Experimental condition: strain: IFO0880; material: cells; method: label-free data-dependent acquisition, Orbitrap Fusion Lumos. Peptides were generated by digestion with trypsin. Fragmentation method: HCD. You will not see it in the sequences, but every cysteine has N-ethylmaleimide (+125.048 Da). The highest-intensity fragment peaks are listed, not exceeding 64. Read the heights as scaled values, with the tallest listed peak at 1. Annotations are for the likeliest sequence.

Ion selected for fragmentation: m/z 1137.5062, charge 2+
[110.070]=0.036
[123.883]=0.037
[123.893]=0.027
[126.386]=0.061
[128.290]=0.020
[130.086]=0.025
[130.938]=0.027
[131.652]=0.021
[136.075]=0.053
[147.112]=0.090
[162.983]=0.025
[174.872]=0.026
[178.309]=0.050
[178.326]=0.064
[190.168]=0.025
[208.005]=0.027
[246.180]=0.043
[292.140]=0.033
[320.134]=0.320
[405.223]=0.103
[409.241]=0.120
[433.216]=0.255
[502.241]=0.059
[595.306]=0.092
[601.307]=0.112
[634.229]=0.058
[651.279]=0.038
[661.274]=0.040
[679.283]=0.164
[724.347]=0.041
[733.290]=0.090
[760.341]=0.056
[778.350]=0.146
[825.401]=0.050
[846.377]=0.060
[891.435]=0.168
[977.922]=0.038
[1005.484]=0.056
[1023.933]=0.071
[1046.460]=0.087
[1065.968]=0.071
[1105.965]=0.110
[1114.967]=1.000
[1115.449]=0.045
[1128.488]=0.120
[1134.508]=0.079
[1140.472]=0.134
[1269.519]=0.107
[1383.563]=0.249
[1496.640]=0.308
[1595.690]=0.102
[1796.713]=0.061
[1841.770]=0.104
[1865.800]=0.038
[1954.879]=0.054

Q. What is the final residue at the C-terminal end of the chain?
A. The residue is lysine (K).

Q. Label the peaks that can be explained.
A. 147.11 (y1 +K), 246.18 (y2 +V), 409.24 (y3 +Y), 595.31 (y5 +GE), 724.35 (y6 +E), 825.40 (y7 +T), 1140.47 (y9 +SC), 1269.52 (y10 +E), 1383.56 (y11 +N), 1496.64 (y12 +L), 679.28 (b5), 778.35 (b6 +V), 891.44 (b7 +L), 1005.48 (b8 +N), 1134.51 (b9 +E), 130.09 (y1-17), 320.13 (b3-18), 433.22 (b4-18), 661.27 (b5-18), 760.34 (b6-18), 1128.49 (prec-18^2+), 110.07 (Imm-H), 136.08 (Imm-Y)

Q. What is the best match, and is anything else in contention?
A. Q(deam)AHLCVLNESCTEGEYVK
Certainty: 99%

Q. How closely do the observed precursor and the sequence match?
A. The error is -0.1 ppm, given a calculated m/z of 1137.5063.

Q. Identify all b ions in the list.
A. b5, b6, b7, b8 and b9.